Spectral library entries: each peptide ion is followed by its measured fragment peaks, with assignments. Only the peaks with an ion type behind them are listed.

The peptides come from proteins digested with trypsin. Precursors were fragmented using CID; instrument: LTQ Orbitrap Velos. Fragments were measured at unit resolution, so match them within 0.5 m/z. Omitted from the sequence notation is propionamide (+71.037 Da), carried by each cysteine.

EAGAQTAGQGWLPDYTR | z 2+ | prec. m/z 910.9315
540.24  0.034 "b6-H2O"
611.42  0.030 "b7-H2O"
629.32  0.024 "b7"
651.32  1.000 "y5"
652.34  0.191 "y5 isotope"
668.24  0.025 "b8-H2O"
764.39  0.388 "y6"
765.38  0.089 "y6 isotope"
796.30  0.053 "b9-H2O"
814.38  0.058 "b9"
853.40  0.077 "b10-H2O"
950.57  0.089 "y7"
1007.49  0.251 "y8"
1008.47  0.110 "y8 isotope"
1039.40  0.146 "b11-H2O"
1057.50  0.094 "b11"
1058.62  0.051 "b11 isotope"
1135.53  0.088 "y9"
1136.66  0.033 "y9 isotope"
1152.49  0.224 "b12-H2O"
1170.55  0.303 "b12"
1171.57  0.118 "b12 isotope"
1192.58  0.252 "y10"
1193.61  0.118 "y10 isotope"
1263.66  0.111 "y11"
1264.68  0.033 "y11 isotope"
1364.67  0.095 "y12"
1365.77  0.049 "y12 isotope"
Estimated probability: 99%

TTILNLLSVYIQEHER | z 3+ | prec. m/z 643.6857
298.10  0.041 "b3-H2O"
537.39  0.026 "y8 2+"
570.37  0.020 "y4"
576.42  0.073 "y14 3+"
581.03  0.056 "y9 2+"
694.14  0.069 "y11 2+"
751.13  0.337 "y12 2+"
807.66  0.541 "y13 2+"
864.20  1.000 "y14 2+"
914.70  0.033 "y15 2+"
Estimated probability: 99%

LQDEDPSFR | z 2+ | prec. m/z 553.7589
225.11  0.052 "b2-NH3"
242.10  0.187 "b2"
304.16  0.043 "y2-H2O"
357.16  0.065 "b3"
409.15  0.022 "y3"
486.19  0.062 "b4"
497.21  0.095 "y8 2+"
506.27  0.450 "y4"
507.32  0.067 "y4 isotope"
544.48  0.206 "parent-H2O 2+"
584.24  0.026 "b5-NH3"
601.23  0.247 "b5"
602.31  0.042 "b5 isotope"
621.33  0.124 "y5"
622.43  0.027 "y5 isotope"
750.36  0.139 "y6"
751.37  0.037 "y6 isotope"
865.37  1.000 "y7"
866.36  0.272 "y7 isotope"
976.41  0.025 "y8-NH3"
Estimated probability: 99%